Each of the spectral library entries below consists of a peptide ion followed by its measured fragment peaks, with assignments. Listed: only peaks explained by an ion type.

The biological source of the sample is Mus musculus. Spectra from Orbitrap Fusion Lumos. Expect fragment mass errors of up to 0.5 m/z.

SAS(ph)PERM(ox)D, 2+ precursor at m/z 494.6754
mz: 131.09 | height: 100 | id: a2
mz: 159.03 | height: 43 | id: b2
mz: 326.14 | height: 46 | id: b3
mz: 332.18 | height: 100 | id: y5(2+)
mz: 366.86 | height: 75 | id: y6-H3PO4(2+)
mz: 423.14 | height: 39 | id: b4
mz: 437.15 | height: 65 | id: y3
mz: 566.15 | height: 44 | id: y4
mz: 663.20 | height: 60 | id: y5
Confidence in the match: 98%

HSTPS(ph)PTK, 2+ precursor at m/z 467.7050
mz: 129.07 | height: 87 | id: y1-H2O
mz: 147.14 | height: 84 | id: y1
mz: 197.12 | height: 31 | id: a2
mz: 207.02 | height: 26 | id: b2-H2O
mz: 225.07 | height: 84 | id: b2
mz: 230.14 | height: 40 | id: y2-H2O
mz: 248.12 | height: 41 | id: y2
mz: 308.12 | height: 38 | id: b3-H2O
mz: 345.19 | height: 51 | id: y3
mz: 414.18 | height: 35 | id: y4-H3PO4
mz: 419.04 | height: 100 | id: precursor-H3PO4(2+)
mz: 511.26 | height: 61 | id: y5-H3PO4
mz: 699.29 | height: 30 | id: y7-H3PO4
Confidence in the match: 90%
Runners-up: HST(ph)PSPTK (prob. 5%)

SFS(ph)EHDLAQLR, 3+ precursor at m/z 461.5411
mz: 175.07 | height: 34 | id: y1
mz: 207.10 | height: 100 | id: a2
mz: 271.14 | height: 17 | id: y2-NH3
mz: 288.10 | height: 24 | id: y2
mz: 334.87 | height: 18 | id: b5(2+)
mz: 416.30 | height: 42 | id: y3
mz: 426.88 | height: 37 | id: y7(2+)
mz: 429.03 | height: 54 | id: precursor-H3PO4(3+)
mz: 487.29 | height: 41 | id: y4
mz: 600.28 | height: 34 | id: y5
mz: 715.41 | height: 44 | id: y6
Confidence in the match: 90%
Runners-up: S(ph)FSEHDLAQLR (prob. 10%)